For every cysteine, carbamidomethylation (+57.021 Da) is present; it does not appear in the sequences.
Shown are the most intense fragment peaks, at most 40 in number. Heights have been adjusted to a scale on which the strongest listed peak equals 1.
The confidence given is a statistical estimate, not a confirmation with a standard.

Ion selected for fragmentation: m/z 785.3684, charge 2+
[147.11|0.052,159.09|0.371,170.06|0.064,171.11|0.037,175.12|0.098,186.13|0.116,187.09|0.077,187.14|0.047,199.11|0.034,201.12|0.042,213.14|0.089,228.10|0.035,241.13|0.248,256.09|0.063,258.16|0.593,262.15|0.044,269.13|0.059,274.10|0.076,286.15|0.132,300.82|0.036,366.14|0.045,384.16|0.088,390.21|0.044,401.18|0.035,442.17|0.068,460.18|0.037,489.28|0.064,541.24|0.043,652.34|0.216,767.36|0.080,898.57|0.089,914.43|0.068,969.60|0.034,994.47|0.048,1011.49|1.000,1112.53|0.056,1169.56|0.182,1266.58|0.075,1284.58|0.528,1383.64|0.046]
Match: WVDGTPFDYVQSR - very strong
Modified residues: none; Elemental formula: C72H100N18O22; Precursor mass error: -2.4 ppm; Explained intensity: 75%; Cleavages seen: 12 of 12; Species: Rattus norvegicus; Residues the ladder does not order: none
Annotation: 175.12 is y1 | 262.15 is y2 | 390.21 is y3 | 489.28 is y4 | 652.34 is y5 | 767.36 is y6 | 914.43 is y7 | 1011.49 is y8 | 1112.53 is y9 | 1169.56 is y10 | 1284.58 is y11 | 1383.64 is y12 | 286.15 is b2 | 401.18 is b3 | 1266.58 is y11-H2O | 541.24 is b5-H2O | 258.16 is a2 | 171.11 is internal TP-CO | 199.11 is internal TP | 256.09 is internal DGT-H2O | 274.10 is internal DGT | 159.09 is imm. W

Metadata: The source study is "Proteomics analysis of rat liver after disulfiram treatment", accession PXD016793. organism=Rattus norvegicus. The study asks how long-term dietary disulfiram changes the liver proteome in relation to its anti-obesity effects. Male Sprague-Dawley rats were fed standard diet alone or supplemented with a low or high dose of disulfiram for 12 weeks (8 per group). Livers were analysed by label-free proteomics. The peptides come from proteins digested with trypsin. Instrument = Q Exactive; fragmentation = HCD.